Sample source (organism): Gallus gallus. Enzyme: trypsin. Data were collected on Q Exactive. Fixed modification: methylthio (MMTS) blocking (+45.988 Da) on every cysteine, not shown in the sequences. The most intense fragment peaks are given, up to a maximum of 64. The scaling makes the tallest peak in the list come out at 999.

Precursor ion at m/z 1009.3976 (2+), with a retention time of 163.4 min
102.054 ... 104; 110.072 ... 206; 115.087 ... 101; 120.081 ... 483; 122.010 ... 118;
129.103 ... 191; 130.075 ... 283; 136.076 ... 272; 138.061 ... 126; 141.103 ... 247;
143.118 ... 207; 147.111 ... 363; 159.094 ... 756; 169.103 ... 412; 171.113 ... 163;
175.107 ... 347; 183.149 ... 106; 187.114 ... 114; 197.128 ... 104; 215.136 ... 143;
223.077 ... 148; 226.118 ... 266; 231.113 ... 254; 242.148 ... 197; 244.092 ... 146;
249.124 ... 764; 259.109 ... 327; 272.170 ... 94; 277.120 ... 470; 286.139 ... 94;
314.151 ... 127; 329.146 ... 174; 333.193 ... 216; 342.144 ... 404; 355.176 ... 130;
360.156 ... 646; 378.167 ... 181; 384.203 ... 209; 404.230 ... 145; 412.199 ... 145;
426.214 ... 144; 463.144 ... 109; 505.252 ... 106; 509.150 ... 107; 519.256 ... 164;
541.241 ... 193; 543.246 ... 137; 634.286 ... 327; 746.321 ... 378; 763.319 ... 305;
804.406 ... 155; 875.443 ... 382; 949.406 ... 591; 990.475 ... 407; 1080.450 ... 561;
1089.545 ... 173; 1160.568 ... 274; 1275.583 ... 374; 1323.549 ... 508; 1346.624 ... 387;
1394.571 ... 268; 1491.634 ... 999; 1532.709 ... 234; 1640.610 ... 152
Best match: EFTCPAGWMWEDDAWK
Confidence: secure
PTMs: only the fixed ones
Chemical formula: C92H120N20O26S3
Monoisotopic mass: 2016.7845 Da
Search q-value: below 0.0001
Protein: Myoferlin (MYOF, A0A8V0ZD63)
Position in protein: 984-999
Protein's organism: Gallus gallus
Neutral mass: 2016.781 Da
Residues the ladder does not order: E1-F2, G7-W8
Peak assignments:
ion	m/z
a1	102.054
imm. F	120.081
y1-18	129.103
y1	147.111
imm. W	159.094
internal PAG	226.118
a2	249.124
b2-18	259.109
b2	277.120
y2	333.193
b3-18	360.156
b3	378.167
y3	404.230
internal PAGW	412.199
b4-18	509.150
y4	519.256
y5	634.286
y12(2+)	746.321
y6	763.319
y7	949.406
y8	1080.450
y10	1323.549
y11	1394.571
y12	1491.634
y13	1640.610